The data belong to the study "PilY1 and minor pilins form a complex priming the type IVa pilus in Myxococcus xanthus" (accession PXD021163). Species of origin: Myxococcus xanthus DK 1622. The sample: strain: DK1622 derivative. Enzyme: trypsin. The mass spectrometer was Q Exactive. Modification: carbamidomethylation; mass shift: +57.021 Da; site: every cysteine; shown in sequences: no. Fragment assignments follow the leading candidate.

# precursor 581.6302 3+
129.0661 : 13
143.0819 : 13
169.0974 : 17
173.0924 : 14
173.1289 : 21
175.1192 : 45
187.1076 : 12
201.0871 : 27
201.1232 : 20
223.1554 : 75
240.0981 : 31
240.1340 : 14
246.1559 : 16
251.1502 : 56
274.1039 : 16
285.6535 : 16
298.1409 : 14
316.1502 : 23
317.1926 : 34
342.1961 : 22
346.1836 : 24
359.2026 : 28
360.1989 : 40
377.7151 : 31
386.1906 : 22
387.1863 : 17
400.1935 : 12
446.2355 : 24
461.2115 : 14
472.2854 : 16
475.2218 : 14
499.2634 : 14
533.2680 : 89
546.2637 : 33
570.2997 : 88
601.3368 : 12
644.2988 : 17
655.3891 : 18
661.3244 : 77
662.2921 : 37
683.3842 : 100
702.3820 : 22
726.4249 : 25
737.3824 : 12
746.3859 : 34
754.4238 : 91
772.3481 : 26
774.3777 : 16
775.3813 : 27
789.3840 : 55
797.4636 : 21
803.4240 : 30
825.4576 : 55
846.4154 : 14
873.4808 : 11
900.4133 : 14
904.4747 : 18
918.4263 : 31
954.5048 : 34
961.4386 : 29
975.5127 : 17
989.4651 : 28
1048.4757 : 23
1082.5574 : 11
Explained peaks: 143.08 internal-AA | 173.09 internal-AE-CO | 175.12 y1 | 201.09 internal-AE | 246.16 y2 | 285.65 b5++ | 317.19 y3 | 342.20 b6++ | 377.72 b7++ | 386.19 y7-H2O++ | 400.19 b3 | 446.24 y4 | 499.26 b4 | 533.27 y5 | 570.30 b5 | 644.30 y6-NH3 | 655.39 a6 | 661.32 y6 | 683.38 b6 | 726.42 a7 | 754.42 b7 | 789.38 y7 | 797.46 a8 | 825.46 b8 | 900.41 y8-H2O | 918.43 y8 | 954.50 b9 | 989.47 y9 | 1082.56 b10
Sequences that fit:
1) RNEVALAAEQQSEAAR | very high
Elemental formula: C70H119N25O27
Calculated mass: 1741.8707 Da
Bonds covered: 13 of 15
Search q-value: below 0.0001
Precursor neutral mass: 1741.869 Da
Residues the ladder does not order: R1-E3
Further peaks fit a co-eluting peptide: LSDALDADGQR [z=2] - 201.12 b2 | 316.15 b3 | 360.20 y3 | 387.19 b4 | 546.26 y5 | 774.38 y7